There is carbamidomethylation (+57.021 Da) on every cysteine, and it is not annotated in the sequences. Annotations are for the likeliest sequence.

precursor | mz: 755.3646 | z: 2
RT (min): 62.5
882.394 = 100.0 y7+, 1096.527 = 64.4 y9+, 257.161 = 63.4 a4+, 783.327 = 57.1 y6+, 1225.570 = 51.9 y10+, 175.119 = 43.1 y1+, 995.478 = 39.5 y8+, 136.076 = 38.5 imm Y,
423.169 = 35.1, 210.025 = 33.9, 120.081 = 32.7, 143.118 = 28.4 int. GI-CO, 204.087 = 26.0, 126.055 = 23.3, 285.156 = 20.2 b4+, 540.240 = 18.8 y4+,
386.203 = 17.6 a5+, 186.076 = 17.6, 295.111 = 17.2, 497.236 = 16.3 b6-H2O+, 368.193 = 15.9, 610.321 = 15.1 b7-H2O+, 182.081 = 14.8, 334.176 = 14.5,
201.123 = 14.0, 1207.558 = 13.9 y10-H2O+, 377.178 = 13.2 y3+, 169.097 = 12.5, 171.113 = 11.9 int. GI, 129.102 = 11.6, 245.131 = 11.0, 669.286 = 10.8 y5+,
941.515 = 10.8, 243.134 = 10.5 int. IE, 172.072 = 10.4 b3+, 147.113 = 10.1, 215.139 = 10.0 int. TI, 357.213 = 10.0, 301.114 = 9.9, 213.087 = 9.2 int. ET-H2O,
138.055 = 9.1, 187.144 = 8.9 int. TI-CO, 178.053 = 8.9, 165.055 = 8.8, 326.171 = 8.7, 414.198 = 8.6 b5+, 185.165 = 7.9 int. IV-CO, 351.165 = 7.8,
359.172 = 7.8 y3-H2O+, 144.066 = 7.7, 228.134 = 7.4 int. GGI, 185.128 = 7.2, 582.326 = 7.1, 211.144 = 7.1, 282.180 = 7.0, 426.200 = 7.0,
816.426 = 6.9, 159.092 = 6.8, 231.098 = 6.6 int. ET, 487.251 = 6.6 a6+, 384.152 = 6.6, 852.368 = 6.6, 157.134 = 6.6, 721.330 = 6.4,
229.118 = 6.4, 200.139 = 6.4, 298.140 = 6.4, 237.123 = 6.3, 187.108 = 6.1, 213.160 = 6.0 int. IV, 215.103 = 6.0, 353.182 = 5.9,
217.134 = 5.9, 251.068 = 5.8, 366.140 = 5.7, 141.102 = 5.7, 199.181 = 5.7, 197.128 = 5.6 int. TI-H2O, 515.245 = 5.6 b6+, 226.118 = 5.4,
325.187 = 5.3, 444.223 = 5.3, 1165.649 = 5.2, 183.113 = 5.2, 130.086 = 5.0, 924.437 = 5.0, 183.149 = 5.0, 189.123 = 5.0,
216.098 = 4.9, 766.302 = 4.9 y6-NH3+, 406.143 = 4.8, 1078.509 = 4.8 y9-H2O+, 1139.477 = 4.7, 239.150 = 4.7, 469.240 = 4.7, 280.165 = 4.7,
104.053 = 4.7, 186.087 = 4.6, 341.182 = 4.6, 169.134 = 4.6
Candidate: GGGIETIVNEYSDR
Match confidence: 99%
Molecular formula: C63H100N18O25
Error: +2.6 ppm
Matched intensity: 55%
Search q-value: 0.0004
From protein: Uncharacterized protein (PLOB_00023445, A0ABN8NPU8)
Observed mass: 1508.715 Da

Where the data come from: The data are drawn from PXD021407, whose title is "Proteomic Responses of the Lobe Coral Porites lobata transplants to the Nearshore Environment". Species sampled: Porites lobata. Conditions of this sample: material: coral fragment; extract: host S9 post-mitochondrial protein fraction, tryptic digest. Proteins were subjected to digestion with trypsin. Acquired on Q Exactive with HCD.